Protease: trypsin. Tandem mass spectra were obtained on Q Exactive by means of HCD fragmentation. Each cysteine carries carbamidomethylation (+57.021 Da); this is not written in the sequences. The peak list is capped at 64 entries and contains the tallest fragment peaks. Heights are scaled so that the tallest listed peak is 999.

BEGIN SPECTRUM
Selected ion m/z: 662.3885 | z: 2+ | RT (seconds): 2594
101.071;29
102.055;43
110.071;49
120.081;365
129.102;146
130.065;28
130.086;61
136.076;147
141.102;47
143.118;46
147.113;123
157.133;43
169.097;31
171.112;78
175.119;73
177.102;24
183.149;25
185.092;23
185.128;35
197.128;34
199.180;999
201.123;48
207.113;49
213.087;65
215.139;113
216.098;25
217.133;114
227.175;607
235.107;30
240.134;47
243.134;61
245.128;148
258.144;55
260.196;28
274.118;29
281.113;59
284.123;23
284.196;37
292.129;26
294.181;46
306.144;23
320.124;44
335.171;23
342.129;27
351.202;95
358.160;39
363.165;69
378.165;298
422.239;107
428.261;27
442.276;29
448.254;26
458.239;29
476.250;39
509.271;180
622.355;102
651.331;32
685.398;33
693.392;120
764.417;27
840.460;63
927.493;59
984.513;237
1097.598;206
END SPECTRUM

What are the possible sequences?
{"ILLGSFALSAGFK": "99%"}

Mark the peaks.
199.18	a2
227.18	b2
120.08	immonium F
984.51	y10
1097.60	y11
509.27	y5
129.10	y1-H2O
147.11	y1
693.39	y7
422.24	y4
622.36	y6
351.20	y3
171.11	int(LG)
363.17	int(GSFA)
840.46	y8
130.09	y1-NH3
927.49	y9
258.14	int(LGS)
207.11	int(SF-CO)
201.12	int(LS)
240.13	int(LGS-H2O)
143.12	int(LG-CO)
294.18	y2
157.13	int(AL-CO)
284.20	int(LLG)
185.13	int(AL)
235.11	int(SF)
274.12	int(GSF-H2O)
292.13	int(GSF)
216.10	int(SAG)
306.14	int(SFA)

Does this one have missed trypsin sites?
Zero missed sites.